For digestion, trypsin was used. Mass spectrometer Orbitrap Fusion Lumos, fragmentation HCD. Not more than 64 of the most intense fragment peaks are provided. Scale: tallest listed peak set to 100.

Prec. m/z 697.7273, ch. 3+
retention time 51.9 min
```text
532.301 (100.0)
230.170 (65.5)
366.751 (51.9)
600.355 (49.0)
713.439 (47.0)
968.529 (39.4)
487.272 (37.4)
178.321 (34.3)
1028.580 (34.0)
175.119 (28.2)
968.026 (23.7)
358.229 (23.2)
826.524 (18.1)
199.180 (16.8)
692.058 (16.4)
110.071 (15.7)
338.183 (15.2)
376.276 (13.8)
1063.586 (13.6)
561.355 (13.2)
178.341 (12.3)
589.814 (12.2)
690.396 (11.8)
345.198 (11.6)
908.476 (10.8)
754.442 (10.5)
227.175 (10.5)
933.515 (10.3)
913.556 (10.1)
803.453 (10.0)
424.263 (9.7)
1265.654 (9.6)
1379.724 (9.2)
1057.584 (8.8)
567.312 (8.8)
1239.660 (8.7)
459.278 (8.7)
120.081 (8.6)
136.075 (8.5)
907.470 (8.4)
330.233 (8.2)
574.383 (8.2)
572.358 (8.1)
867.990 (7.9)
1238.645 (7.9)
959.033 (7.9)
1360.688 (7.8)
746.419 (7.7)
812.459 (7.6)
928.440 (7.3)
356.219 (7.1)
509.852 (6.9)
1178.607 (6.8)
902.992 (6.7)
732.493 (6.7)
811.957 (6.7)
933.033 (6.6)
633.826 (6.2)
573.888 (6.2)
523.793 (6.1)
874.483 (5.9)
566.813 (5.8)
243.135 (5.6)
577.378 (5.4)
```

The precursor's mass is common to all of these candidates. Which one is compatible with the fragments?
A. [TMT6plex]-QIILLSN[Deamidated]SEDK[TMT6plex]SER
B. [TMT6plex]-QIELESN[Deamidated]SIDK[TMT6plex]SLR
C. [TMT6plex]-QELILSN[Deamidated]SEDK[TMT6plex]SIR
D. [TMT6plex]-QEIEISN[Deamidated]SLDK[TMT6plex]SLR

[TMT6plex]-QELILSN[Deamidated]SEDK[TMT6plex]SIR, candidate C. Per candidate, the matched b and y ions number 3 for A, 9 for B, 17 for C and 9 for D.

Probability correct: 0.99
Assigned peaks:
mz,ion
175.119,y1
732.493,y4
366.751,y4++
424.263,y5++
1063.586,y7
532.301,y7++
589.814,y8++
1265.654,y9
746.419,y11++
358.229,b1
487.272,b2
600.355,b3
713.439,b4
826.524,b5
913.556,b6
1028.580,b7
959.033,b13++
523.793,y7-NH3++
330.233,a1
459.278,a2
572.358,a3
692.058,parent-NH3+++
199.180,int(LI-CO)
227.175,int(LI)
243.135,int(EL)
356.219,int(ELI)
230.170,cleaved tag